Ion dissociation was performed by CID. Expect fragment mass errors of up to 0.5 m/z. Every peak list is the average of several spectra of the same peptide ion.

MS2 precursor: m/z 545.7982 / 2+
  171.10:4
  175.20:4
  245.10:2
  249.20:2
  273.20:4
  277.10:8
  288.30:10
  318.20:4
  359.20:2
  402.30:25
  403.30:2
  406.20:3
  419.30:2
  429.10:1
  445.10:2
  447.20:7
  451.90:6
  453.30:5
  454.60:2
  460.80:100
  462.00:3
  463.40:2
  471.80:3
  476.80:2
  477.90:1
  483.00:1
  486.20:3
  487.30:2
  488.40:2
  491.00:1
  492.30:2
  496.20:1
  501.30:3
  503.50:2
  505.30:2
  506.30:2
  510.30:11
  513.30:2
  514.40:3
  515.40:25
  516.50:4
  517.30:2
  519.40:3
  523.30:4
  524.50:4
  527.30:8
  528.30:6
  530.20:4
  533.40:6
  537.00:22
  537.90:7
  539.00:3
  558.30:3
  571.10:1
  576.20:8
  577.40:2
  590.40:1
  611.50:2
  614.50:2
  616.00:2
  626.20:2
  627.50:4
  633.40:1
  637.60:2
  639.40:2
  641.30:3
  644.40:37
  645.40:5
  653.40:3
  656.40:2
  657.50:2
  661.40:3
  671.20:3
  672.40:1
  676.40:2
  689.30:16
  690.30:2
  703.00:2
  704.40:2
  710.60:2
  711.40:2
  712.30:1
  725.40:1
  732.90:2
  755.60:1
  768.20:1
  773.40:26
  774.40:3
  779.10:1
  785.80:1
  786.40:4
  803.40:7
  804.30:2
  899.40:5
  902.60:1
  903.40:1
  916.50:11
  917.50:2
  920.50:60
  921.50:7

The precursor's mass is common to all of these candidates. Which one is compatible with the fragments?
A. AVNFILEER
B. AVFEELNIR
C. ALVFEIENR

Best fit: B
Matched b and y ion counts: 8 for A, 16 for B and 4 for C.

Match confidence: confident, 99%
Assignments: y1 = 175.20; y2 = 288.30; y3 = 402.30; y4 = 515.40; y5 = 644.40; y6 = 773.40; y7 = 920.50; y7++ = 460.80; y8++ = 510.30; b2 = 171.10; b3 = 318.20; b4 = 447.20; b5 = 576.20; b6 = 689.30; b7 = 803.40; b8 = 916.50; b5-H2O = 558.30; b7-NH3 = 786.40; b8-NH3 = 899.40; a6 = 661.40; parent-H2O++ = 537.00; y3 M+1 = 403.30; y4 M+1 = 516.50; y5 M+1 = 645.40; b6 M+1 = 690.30; y6 M+1 = 774.40; b7 M+1 = 804.30; b8 M+1 = 917.50; y7 M+1 = 921.50